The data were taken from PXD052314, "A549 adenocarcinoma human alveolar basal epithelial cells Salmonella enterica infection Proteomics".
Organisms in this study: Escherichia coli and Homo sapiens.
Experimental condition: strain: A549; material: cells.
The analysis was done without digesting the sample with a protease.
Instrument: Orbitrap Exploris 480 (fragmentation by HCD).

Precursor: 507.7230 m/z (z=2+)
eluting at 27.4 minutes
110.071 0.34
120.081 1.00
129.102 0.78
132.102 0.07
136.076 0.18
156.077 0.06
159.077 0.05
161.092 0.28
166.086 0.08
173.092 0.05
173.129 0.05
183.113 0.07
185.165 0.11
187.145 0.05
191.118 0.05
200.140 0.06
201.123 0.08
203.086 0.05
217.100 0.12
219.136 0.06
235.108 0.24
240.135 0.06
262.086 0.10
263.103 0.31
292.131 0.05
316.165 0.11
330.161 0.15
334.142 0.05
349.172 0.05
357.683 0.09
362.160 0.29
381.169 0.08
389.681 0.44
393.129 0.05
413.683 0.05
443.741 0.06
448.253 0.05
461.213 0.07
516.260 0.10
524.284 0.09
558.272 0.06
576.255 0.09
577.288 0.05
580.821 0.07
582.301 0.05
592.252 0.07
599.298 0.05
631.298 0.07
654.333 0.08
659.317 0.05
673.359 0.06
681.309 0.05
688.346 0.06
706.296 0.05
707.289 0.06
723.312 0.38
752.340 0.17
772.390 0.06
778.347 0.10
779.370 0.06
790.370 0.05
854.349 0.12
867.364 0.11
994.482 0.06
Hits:
* FDAKNM(+15.99)MAA: 85%
* FDSKNMMAA: 10%
Modifications: oxidation on M6
Theoretical neutral mass: 1013.4310 Da
Observed mass: 1013.431 Da
Order not shown by the fragments: K4-M6
Fragment ions under the best match:
- imm F, 120.081
- y(2), 161.092
- a(2), 235.108
- b(2), 263.103
- y(3), 292.131
- b(3), 334.142
- b(6)++, 362.160
- int. NM(+15.99)M, 393.129
- b(5)-H2O, 558.272
- b(6)-CH4SO, 659.317
- y(6), 681.309
- y(7)-CH4SO, 688.346
- b(6)-NH3, 706.296
- b(6), 723.312
- y(7), 752.340
- b(7), 854.349
- y(8), 867.364